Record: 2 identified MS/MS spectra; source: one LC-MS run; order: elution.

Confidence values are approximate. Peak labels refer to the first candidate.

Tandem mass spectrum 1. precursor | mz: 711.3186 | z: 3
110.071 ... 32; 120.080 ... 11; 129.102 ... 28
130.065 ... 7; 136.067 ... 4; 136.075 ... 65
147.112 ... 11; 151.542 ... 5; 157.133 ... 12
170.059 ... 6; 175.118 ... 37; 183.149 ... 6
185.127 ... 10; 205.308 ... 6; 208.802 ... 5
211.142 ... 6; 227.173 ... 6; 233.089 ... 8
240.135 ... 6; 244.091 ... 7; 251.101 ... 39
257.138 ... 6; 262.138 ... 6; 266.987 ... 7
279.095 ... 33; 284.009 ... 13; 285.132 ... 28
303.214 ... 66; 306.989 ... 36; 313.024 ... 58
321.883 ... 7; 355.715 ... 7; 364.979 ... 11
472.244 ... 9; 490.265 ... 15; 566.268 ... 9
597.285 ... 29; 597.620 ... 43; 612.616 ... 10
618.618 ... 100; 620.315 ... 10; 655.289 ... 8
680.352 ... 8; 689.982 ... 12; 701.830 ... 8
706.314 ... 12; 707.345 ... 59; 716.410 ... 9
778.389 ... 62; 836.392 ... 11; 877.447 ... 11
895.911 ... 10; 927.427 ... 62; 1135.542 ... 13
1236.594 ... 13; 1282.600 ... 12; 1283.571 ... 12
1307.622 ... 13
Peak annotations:
| m/z | ion |
|---|---|
| 175.12 | y1+ |
| 303.21 | y2+ |
| 620.32 | y5+ |
| 707.35 | y6+ |
| 778.39 | y7+ |
| 877.45 | y8+ |
| 927.43 | y16++ |
| 618.62 | y16+++ |
| 279.10 | b2+ |
| 706.31 | b6+ |
| 472.24 | y4-NH3+ |
| 1135.54 | y10-H2O+ |
| 251.10 | a2+ |
| 689.98 | parent-CH4SO+++ |
| 136.08 | Y immonium |
ID: YDPSKDSWEM(ox)VASMADKR
How sure: 0.90
Close rivals: none in contention

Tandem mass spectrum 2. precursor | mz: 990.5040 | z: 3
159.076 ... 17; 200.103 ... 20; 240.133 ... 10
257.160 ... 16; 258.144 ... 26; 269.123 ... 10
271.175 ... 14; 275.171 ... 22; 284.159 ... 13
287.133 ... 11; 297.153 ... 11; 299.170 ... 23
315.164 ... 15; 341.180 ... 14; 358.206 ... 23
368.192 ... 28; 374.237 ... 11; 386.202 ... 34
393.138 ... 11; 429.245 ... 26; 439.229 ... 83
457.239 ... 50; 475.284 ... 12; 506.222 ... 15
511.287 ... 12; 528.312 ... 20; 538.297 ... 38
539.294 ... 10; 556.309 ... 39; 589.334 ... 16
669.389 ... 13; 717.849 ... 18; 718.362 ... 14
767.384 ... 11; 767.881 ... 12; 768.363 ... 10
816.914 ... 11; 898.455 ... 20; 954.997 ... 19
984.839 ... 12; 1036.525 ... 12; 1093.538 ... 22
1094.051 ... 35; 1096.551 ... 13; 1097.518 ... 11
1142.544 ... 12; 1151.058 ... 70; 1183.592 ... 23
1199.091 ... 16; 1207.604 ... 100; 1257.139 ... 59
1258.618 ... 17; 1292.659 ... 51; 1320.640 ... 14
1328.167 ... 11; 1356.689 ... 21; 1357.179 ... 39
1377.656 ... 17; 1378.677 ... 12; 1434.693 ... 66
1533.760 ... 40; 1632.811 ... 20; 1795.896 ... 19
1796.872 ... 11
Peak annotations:
| m/z | ion |
|---|---|
| 275.17 | y2+ |
| 374.24 | y3+ |
| 475.28 | y4+ |
| 589.33 | y5+ |
| 1096.55 | y10+ |
| 1183.59 | y11+ |
| 1320.64 | y12+ |
| 1377.66 | y13+ |
| 1434.69 | y14+ |
| 717.85 | y14++ |
| 1533.76 | y15+ |
| 767.38 | y15++ |
| 1632.81 | y16+ |
| 816.91 | y16++ |
| 1795.90 | y17+ |
| 955.00 | y18++ |
| 1036.53 | y19++ |
| 1093.54 | y20++ |
| 1151.06 | y21++ |
| 1207.60 | y22++ |
| 1257.14 | y23++ |
| 1292.66 | y24++ |
| 1328.17 | y25++ |
| 1356.69 | y26++ |
| 159.08 | b2+ |
| 258.14 | b3+ |
| 315.16 | b4+ |
| 386.20 | b5+ |
| 457.24 | b6+ |
| 556.31 | b7+ |
| 669.39 | b8+ |
| 898.46 | b10+ |
| 257.16 | y2-H2O+ |
| 1142.54 | y21-NH3++ |
| 1199.09 | y22-NH3++ |
| 240.13 | b3-H2O+ |
| 297.15 | b4-H2O+ |
| 368.19 | b5-H2O+ |
| 439.23 | b6-H2O+ |
| 538.30 | b7-H2O+ |
| 358.21 | a5+ |
| 429.25 | a6+ |
| 528.31 | a7+ |
| 984.84 | parent-NH3+++ |
| 200.10 | internal GAA |
| 299.17 | internal VGAA |
| 393.14 | internal DNY |
| 506.22 | internal IDNY |
| 767.88 | y15++ iso1 |
| 1357.18 | y26++ iso1 |
ID: TGVGAAVIDNYLYVVGGHSGSSYLNTVQK
How sure: 0.99
Close rivals: none in contention

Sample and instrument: Origin (species): Homo sapiens. The proteins were cleaved with trypsin. Fragmentation | HCD.